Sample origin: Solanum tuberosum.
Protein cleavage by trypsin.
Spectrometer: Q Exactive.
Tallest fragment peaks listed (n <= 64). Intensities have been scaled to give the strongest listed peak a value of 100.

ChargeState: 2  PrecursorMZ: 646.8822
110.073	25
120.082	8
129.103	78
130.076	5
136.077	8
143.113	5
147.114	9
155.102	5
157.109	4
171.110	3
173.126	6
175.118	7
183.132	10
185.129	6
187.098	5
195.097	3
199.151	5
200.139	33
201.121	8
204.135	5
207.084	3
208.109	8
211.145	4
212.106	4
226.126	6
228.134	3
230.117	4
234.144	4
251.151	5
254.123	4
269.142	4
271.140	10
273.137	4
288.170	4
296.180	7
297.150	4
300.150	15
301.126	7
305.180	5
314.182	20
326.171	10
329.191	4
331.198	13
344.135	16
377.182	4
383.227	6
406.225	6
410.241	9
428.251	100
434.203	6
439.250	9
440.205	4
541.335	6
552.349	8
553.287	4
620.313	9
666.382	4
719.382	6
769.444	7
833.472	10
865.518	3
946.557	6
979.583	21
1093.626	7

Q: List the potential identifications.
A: AKNPLDLLPPSK
Reliability: 99%

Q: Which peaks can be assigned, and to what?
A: [(147.114, "y1 +K"), (234.144, "y2 +S"), (331.198, "y3 +P"), (428.251, "y4 +P"), (541.335, "y5 +L"), (769.444, "y7 +DL"), (979.583, "y9 +PL"), (1093.626, "y10 +N"), (200.139, "b2 +AK"), (314.182, "b3 +N"), (865.518, "b8"), (129.103, "y1-18"), (410.241, "y4-18"), (326.171, "int(PLD)")]
Likely co-fragmented peptide: GLGETLVGAYPGR, 2+, precursor 645.35. Ions: y1 175.118, b3 228.134, y3 329.191, y6 620.313, y7 719.382